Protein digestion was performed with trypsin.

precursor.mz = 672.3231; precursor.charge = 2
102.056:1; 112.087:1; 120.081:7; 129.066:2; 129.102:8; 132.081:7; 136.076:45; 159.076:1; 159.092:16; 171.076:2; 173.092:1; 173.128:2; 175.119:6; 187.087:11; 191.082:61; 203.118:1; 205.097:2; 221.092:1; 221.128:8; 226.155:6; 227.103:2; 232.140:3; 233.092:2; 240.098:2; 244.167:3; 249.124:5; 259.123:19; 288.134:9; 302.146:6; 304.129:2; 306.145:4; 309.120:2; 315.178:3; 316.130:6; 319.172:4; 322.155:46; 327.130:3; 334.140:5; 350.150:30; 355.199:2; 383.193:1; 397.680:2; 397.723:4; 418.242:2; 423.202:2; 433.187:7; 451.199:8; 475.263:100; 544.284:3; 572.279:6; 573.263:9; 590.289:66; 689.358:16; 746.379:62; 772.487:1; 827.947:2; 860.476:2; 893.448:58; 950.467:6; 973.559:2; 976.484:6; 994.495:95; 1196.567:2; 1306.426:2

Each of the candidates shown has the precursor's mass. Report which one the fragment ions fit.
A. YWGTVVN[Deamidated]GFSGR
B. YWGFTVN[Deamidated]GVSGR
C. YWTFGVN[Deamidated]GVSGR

YWTFGVN[Deamidated]GVSGR, labeled C.

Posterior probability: 0.99
Labelled peaks: y1 (175.12), y2 (232.14), y3 (319.17), y4 (418.24), y5 (475.26), y6 (590.29), y7 (689.36), y8 (746.38), y9 (893.45), y10 (994.50), b2 (350.15), b3 (451.20), y3-NH3 (302.15), y6-H2O (572.28), y6-NH3 (573.26), y10-H2O (976.48), b3-H2O (433.19), a2 (322.16), a3 (423.20), FG internal (205.10), TF-CO internal (221.13), TF internal (249.12), WT internal (288.13), TFG internal (306.15), imm R-NH3 (112.09), imm F (120.08), imm Y (136.08), imm W (159.09)